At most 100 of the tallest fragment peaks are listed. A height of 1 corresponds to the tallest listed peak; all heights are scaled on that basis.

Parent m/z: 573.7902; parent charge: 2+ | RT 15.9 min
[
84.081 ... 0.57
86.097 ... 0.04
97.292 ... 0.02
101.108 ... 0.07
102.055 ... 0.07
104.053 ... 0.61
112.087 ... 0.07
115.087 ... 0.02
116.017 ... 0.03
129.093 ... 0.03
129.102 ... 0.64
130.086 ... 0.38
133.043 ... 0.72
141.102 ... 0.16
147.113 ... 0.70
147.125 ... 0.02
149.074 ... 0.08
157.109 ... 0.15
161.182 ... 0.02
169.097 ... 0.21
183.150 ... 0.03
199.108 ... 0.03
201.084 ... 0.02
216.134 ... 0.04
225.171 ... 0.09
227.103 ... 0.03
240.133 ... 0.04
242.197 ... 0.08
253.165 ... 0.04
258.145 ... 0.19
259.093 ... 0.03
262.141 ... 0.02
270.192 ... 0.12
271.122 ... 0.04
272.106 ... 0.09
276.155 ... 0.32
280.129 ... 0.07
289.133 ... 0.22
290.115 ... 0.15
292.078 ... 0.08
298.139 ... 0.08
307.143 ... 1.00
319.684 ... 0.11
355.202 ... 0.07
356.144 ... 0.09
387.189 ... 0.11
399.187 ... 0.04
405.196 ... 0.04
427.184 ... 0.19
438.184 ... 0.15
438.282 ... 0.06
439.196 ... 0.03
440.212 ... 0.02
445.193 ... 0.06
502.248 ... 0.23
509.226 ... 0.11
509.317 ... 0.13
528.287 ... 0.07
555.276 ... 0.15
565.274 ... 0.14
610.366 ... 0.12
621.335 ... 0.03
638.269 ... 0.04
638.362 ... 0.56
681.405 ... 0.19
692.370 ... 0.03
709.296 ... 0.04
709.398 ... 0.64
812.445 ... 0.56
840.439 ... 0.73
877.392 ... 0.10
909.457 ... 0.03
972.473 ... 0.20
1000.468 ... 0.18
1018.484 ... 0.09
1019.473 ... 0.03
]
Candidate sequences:
1. RLPAAEAMC[Carbamidomethyl]K (confident)
PTMs: carbamidomethylation on C9
Calculated mass: 1145.5685 Da
Mass error: -2.3 ppm
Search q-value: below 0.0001
Observed mass: 1145.566 Da
Annotated peaks: y1 at 147.113, y2 at 307.143, y3 at 438.184, y6 at 709.296, y8 at 877.392, y8 2+ at 439.196, b2 at 270.192, b4 at 438.282, b5 at 509.317, b6 at 638.362, b6 2+ at 319.684, b7 at 709.398, b7 2+ at 355.202, b8 at 840.439, b9 at 1000.468, y1-H2O at 129.102, y1-NH3 at 130.086, y2-H2O at 289.133, y2-NH3 at 290.115, b2-NH3 at 253.165, b6-NH3 at 621.335, b7-NH3 at 692.370, a2 at 242.197, a6 at 610.366, a7 at 681.405, a8 at 812.445, a9 at 972.473, parent-NH3 2+ at 565.274, int(PA-CO) at 141.102, int(PA) at 169.097, int(PAA) at 240.133, int(MC[Carbamidomethyl]) at 292.078, int(PAAEA) at 440.212, imm(K-NH3) at 84.081, imm(L/I) at 86.097, imm(K) at 101.108, imm(E) at 102.055, imm(M) at 104.053, imm(R-NH3) at 112.087, imm(C(cam)) at 133.043

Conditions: Taxonomy: Caulobacter vibrioides. Sample details: strain: NA1000 derivative; material: cells; extract: anti-FLAG co-immunoprecipitation after formaldehyde crosslinking. Protease for the digest: trypsin. MS/MS on Q Exactive Plus, fragmentation by HCD.